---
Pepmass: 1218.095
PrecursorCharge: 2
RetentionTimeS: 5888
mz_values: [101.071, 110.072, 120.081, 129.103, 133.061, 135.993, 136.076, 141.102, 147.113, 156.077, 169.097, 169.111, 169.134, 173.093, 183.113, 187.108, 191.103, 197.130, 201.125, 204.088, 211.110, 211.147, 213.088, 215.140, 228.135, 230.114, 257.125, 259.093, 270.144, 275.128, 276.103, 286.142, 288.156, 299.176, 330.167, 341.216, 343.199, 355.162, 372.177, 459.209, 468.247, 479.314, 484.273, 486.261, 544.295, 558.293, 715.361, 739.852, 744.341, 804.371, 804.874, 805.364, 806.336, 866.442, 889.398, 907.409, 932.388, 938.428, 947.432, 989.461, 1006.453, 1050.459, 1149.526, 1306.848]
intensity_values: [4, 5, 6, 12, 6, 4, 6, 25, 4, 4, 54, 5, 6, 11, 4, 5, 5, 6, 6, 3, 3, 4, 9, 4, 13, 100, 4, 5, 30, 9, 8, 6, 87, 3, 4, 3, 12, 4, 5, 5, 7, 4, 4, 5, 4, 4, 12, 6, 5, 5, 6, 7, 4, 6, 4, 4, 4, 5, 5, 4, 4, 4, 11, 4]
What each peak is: {"a2": 101.071, "Imm-H": 110.072, "Imm-F": 120.081, "y1": 133.061, "Imm-Y": 136.076, "y2-NH3": 213.088, "y2": 230.114, "b3": 257.125, "LGD internal": 286.142, "SLE internal": 330.167, "y3": 343.199, "LEE internal": 372.177, "SLEE internal": 459.209, "y7": 715.361, "b14++": 739.852, "b15++": 804.371, "b15++ 13C": 804.874, "b7": 805.364, "b18-NH3++": 938.428, "b10": 1050.459, "b11": 1149.526}
Candidate peptides:
  GAQFTHYTSGVSLEELGDVTLPN 90%
Formula: C107H163N27O38
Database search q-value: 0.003
Observed mass: 2434.175 Da
Termini: one end was not made by the enzyme

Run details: The sample originates from Marchantia polymorpha. Proteins were cut into peptides with trypsin. MS/MS on Q Exactive, fragmentation by HCD.